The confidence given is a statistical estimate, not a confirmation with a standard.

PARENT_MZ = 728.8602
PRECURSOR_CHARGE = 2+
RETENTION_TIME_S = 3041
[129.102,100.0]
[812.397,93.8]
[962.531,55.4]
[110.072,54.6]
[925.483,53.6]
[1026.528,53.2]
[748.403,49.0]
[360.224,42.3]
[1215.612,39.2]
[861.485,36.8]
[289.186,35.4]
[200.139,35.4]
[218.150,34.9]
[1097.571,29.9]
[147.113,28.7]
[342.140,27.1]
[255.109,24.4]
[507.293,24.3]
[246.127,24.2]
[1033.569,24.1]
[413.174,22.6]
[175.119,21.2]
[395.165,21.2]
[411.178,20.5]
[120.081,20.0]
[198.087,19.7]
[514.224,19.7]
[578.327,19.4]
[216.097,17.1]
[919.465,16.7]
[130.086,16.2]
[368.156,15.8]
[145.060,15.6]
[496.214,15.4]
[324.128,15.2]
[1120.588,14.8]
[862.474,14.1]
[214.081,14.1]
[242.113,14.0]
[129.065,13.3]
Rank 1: AGSGSATLSM[Oxidation]AFAAAK
P(correct): 0.99
Molecular formula: C61H101N17O22S | Precursor mass error: +2.1 ppm | Share of listed intensity explained: 75% | Cleavages seen: 12 of 15 | Species: Dreissena polymorpha | Residues whose order the peaks leave open: A1-G2, G4-S5, S9-M10
Matched peaks:
  120.081 Imm-F
  129.065 b2
  129.102 y1-H2O
  130.086 y1-NH3
  145.060 internal GS
  147.113 y1
  198.087 b3-H2O
  200.139 y2-H2O
  216.097 b3
  218.150 y2
  255.109 b4-H2O
  289.186 y3
  342.140 b5-H2O
  360.224 y4
  413.174 b6-H2O
  507.293 y5
  514.224 b7-H2O
  578.327 y6
  748.403 y8-CH4SO
  812.397 y8
  861.485 y9-CH4SO
  925.483 y9
  962.531 y10-CH4SO
  1026.528 y10
  1033.569 y11-CH4SO
  1097.571 y11

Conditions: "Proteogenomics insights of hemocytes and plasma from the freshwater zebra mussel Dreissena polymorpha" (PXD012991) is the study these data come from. The sample originates from Dreissena polymorpha. Digest: trypsin. Mass spectrometer: Q Exactive.